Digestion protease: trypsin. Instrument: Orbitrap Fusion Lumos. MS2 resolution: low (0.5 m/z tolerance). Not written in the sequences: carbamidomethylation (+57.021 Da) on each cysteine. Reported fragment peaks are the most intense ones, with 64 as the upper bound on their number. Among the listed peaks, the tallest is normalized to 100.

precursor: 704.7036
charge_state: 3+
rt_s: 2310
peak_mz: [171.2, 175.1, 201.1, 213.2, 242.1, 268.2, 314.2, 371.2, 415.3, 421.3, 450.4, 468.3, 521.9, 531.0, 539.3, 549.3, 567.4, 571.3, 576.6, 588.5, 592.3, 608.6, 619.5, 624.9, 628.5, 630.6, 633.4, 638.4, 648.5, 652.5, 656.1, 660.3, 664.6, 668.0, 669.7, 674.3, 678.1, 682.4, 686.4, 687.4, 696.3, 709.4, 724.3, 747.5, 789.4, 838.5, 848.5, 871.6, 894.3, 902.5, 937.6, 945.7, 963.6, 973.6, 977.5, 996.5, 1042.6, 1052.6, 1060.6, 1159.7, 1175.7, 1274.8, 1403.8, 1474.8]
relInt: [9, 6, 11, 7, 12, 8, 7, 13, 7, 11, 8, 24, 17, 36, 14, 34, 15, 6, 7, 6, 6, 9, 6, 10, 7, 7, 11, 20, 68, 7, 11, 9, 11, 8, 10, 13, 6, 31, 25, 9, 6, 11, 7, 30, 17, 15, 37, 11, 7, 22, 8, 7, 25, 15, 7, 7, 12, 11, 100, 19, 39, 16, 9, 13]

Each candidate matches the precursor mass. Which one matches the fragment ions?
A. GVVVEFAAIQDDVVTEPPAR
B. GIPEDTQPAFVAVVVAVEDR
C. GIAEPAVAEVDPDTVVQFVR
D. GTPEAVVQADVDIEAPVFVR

Answer: C
Matched b and y ion counts: 2 for A, 6 for B, 25 for C and 4 for D.

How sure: confident, 99%
Peak assignments: 171.2 is b2, 175.1 is y1, 242.1 is b3, 371.2 is b4, 421.3 is y3, 450.4 is b5-H2O, 468.3 is b5, 531.0 is y9 2+, 539.3 is b6, 549.3 is y4, 588.5 is y10 2+, 638.4 is b7, 648.5 is y5, 674.3 is b14-H2O 2+, 709.4 is b8, 747.5 is y6, 838.5 is b9, 848.5 is y7, 871.6 is y16 2+, 937.6 is b10, 945.7 is y8-H2O, 963.6 is y8, 1042.6 is y9-H2O, 1052.6 is b11, 1060.6 is y9, 1175.7 is y10, 1274.8 is y11, 1403.8 is y12, 1474.8 is y13